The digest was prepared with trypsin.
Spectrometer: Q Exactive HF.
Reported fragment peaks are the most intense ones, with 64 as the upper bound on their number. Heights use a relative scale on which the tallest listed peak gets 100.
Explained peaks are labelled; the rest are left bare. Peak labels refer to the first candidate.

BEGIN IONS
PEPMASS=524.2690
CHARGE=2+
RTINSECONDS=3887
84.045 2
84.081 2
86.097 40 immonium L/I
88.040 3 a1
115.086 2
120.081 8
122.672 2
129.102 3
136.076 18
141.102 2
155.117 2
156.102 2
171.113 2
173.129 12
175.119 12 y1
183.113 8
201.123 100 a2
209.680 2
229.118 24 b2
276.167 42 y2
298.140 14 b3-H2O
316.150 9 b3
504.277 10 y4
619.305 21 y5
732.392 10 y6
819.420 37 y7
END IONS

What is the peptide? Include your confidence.
DLSLDLDTR
Chance of being right: 99%

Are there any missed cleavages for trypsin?
None.

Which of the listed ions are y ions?
y1, y2, y4, y5, y6 and y7.

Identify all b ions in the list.
b2 and b3.